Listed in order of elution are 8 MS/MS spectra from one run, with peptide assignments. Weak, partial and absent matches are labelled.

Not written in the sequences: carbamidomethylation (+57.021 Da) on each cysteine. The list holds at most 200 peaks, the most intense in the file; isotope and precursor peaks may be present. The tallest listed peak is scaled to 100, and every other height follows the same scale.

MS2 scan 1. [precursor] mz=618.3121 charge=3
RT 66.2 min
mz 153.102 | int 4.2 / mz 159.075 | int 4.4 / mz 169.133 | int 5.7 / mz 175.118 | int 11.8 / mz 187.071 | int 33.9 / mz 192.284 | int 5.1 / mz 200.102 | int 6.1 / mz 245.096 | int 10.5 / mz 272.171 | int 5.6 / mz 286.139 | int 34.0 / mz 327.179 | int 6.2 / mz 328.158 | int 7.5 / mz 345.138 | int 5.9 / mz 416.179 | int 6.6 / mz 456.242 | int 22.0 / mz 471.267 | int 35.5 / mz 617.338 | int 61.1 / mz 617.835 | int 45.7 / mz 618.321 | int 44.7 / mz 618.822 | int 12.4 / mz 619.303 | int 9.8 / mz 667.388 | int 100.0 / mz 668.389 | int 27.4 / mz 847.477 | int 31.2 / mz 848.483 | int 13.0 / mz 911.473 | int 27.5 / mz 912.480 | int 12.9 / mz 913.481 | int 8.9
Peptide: GEVLSEQAQPM[Oxidation]PVGAAPR
Probability correct: 90%
Modifications: oxidation on M11; Theoretical neutral mass: 1851.9149 Da; Mass error: -0.2 ppm; Neutral mass: 1851.914 Da
Fragment annotation: 175.118: y1, 272.171: y2, 471.267: y5, 667.388: y7, 911.473: y9, 456.242: y9 2+, 187.071: b2, 286.139: b3, 847.477: y9-CH4SO, 159.075: a2, 200.102: internal QA, 245.096: internal PM[Oxidation], 328.158: internal QAQ, 345.138: internal SEQ, 416.179: internal SEQA, 668.389: y7 isotope, 848.483: y9-CH4SO isotope, 912.480: y9 isotope, 913.481: y9 2nd isotope

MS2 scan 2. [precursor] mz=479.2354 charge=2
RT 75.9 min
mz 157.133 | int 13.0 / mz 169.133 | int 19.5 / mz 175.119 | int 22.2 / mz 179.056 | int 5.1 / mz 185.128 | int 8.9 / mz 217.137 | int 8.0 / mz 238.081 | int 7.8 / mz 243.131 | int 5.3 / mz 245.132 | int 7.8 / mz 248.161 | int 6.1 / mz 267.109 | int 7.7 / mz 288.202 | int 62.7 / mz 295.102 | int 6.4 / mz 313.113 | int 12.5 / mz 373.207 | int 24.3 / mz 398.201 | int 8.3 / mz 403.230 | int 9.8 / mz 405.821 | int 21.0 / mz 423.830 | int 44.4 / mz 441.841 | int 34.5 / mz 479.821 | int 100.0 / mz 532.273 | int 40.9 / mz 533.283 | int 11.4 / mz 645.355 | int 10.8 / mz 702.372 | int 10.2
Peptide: unassigned
Neutral mass: 956.456 Da

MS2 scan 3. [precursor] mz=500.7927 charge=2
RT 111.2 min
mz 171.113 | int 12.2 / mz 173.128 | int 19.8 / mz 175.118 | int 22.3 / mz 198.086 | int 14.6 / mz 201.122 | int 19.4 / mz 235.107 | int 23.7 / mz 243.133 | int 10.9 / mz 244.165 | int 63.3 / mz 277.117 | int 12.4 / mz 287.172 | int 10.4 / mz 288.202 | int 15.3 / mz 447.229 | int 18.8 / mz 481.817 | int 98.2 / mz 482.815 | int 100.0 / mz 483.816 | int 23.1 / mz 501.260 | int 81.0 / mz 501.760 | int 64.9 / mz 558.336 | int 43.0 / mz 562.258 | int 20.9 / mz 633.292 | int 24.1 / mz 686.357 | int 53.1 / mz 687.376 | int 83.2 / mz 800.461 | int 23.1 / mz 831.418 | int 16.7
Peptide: unassigned
Neutral mass: 999.571 Da

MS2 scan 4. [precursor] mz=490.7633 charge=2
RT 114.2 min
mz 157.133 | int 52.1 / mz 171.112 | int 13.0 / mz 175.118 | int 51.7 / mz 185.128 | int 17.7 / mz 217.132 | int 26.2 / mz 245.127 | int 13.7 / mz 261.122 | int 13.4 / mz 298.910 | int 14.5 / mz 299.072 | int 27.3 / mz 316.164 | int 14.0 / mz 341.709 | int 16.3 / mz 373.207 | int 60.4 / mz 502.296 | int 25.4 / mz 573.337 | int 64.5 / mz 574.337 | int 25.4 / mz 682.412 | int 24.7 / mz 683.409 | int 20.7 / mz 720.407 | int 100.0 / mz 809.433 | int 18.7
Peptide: YPFALVDR
Probability correct: 85%
Modifications: none; Theoretical neutral mass: 979.5127 Da; Mass error: -0.7 ppm; Neutral mass: 979.512 Da
Fragment annotation: 175.118: y1, 502.296: y4, 573.337: y5, 720.407: y6, 261.122: b2, 157.133: internal AL-CO, 185.128: internal AL, 217.132: internal PF-CO, 245.127: internal PF, 316.164: internal PFA, 574.337: y5 isotope

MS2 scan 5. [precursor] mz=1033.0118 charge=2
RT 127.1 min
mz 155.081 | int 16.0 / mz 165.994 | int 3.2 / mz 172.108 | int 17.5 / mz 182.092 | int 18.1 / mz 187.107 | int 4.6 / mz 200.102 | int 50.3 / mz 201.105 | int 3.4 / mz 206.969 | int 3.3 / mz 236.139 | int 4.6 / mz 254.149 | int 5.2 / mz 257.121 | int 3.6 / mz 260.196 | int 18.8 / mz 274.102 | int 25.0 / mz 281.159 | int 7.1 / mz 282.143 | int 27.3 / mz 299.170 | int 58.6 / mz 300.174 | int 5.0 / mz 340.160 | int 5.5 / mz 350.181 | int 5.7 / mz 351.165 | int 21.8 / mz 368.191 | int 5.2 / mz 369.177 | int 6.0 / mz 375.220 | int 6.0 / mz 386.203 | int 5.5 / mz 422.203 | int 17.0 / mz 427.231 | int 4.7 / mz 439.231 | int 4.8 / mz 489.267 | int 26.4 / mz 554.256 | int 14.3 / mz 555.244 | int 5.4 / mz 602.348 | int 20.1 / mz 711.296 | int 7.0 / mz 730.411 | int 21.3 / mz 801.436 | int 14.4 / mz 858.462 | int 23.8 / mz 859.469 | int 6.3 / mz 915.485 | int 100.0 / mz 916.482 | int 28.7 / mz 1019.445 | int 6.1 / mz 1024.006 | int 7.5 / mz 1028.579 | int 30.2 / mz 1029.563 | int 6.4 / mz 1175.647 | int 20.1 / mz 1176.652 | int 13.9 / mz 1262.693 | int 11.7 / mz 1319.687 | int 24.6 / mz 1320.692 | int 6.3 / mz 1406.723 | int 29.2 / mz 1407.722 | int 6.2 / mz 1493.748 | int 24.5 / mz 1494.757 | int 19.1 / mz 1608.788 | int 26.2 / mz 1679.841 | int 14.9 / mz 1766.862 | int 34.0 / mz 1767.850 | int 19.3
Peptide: unidentified
Neutral mass: 2064.009 Da

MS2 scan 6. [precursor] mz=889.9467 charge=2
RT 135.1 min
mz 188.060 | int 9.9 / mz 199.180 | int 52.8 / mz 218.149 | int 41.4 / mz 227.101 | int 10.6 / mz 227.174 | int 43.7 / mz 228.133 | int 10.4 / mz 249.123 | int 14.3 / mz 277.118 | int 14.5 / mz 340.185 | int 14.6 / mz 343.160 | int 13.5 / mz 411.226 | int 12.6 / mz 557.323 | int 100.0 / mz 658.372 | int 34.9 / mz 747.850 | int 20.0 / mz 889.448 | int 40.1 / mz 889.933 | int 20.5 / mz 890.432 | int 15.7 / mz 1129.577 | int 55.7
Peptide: ILFEM[Oxidation]GGDEITPEIAK
Probability correct: 90%
Modifications: oxidation on M5; Theoretical neutral mass: 1777.8808 Da; Mass error: -1.1 ppm; Neutral mass: 1777.879 Da
Fragment annotation: 218.149: y2, 557.323: y5, 658.372: y6, 1129.577: y11, 227.174: b2, 199.180: a2, 227.101: internal PE, 249.123: internal FE-CO, 277.118: internal FE, 340.185: internal PEI

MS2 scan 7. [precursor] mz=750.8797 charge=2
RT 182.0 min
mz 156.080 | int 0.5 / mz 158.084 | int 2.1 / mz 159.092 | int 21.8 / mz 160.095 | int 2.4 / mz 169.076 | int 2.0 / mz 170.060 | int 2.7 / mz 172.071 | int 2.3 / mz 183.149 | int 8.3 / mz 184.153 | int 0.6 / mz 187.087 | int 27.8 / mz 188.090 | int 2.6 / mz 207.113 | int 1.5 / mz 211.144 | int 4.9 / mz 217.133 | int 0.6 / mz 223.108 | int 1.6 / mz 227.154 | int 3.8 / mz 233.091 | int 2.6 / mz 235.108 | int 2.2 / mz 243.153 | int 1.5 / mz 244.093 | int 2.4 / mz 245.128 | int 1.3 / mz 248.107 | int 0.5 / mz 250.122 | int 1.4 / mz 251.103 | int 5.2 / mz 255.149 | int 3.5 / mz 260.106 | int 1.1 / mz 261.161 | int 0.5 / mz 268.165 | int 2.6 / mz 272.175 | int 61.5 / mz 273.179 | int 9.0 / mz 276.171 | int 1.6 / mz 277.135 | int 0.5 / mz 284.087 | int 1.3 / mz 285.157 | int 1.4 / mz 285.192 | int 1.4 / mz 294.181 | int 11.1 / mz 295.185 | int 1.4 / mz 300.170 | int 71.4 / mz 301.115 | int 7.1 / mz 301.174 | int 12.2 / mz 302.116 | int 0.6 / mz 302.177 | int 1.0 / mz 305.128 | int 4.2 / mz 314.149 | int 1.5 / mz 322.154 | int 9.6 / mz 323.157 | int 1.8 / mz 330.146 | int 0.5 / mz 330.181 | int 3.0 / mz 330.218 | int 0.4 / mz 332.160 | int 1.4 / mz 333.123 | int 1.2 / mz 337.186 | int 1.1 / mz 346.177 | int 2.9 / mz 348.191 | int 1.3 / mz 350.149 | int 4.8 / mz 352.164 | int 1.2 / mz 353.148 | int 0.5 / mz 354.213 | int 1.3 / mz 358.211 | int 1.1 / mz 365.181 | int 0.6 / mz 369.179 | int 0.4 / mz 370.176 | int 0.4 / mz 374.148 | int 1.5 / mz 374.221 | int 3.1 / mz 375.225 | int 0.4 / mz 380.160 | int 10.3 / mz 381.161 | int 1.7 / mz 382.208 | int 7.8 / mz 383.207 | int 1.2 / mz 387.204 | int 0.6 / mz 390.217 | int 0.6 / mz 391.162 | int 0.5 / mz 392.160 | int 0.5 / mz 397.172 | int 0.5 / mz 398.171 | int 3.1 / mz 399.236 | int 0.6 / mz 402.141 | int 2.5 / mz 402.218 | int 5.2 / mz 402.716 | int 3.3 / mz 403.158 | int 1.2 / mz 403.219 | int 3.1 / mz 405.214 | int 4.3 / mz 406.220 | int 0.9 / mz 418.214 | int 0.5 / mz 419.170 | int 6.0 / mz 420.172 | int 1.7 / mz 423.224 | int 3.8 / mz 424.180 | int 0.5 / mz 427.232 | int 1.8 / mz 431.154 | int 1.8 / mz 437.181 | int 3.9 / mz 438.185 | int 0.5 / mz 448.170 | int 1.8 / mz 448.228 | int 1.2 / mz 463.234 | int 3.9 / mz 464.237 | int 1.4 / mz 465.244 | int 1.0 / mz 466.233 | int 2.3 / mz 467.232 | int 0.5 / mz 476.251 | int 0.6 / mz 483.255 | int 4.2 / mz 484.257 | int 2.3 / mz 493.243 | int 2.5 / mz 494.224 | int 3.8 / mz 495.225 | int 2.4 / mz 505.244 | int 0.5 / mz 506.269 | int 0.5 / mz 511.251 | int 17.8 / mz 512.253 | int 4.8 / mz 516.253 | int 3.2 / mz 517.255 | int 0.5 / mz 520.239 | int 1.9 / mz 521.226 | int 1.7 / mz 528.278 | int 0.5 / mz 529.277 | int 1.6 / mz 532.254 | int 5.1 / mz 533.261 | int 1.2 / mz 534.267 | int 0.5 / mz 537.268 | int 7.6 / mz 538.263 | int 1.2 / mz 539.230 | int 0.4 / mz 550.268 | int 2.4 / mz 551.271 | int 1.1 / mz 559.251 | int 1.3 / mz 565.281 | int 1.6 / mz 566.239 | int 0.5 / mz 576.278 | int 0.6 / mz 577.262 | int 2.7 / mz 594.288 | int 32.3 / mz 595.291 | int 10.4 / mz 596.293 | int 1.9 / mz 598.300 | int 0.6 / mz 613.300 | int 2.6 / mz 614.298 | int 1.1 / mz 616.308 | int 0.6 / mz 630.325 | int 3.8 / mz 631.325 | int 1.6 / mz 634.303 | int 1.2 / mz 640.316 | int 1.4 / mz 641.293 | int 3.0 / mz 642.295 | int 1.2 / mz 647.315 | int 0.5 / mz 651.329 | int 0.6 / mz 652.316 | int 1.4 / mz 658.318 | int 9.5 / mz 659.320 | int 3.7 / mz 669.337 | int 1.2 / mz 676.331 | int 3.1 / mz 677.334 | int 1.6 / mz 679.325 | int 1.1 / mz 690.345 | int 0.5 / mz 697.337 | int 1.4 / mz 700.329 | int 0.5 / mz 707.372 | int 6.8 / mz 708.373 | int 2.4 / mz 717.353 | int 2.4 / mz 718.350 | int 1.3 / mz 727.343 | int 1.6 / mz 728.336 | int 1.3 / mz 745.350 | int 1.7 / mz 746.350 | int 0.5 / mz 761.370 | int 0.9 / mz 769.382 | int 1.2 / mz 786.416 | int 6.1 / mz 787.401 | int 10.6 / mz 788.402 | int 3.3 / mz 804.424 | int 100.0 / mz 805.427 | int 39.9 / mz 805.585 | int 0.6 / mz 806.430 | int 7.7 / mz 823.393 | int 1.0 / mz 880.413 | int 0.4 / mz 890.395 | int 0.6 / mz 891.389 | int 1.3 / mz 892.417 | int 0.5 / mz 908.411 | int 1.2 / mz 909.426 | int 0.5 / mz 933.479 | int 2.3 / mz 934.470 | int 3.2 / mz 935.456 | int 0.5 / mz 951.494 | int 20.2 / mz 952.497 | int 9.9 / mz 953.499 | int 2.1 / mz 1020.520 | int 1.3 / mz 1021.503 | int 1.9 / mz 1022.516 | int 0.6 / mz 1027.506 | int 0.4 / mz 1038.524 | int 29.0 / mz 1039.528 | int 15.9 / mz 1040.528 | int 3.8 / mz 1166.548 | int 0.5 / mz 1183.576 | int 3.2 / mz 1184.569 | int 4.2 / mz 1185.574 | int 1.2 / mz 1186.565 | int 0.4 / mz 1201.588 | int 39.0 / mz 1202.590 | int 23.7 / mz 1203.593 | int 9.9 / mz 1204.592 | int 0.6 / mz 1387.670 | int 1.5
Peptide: none found
Neutral mass: 1499.745 Da

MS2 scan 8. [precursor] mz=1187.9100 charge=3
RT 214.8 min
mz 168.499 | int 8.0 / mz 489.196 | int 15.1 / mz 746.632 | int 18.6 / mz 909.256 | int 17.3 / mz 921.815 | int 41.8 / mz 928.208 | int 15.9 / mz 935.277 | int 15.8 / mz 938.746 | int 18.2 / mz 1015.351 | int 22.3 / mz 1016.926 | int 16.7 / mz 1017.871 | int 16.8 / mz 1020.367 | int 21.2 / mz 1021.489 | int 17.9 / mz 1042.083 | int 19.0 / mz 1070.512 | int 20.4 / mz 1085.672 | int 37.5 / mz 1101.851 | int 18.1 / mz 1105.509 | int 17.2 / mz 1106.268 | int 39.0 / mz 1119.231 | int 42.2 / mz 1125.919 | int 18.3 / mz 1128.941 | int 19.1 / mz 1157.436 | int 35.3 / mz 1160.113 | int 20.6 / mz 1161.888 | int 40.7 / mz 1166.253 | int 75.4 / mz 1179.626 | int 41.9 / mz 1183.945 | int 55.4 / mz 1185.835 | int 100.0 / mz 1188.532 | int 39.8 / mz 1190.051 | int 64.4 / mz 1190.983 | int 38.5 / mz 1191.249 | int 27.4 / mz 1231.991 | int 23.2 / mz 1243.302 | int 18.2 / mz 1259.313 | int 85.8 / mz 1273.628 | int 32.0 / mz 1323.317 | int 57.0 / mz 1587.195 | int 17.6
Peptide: not identified
Neutral mass: 3560.708 Da

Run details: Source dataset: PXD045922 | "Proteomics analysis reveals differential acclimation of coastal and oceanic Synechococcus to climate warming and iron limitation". Protease for the digest: trypsin. Note that the instrument was Q Exactive.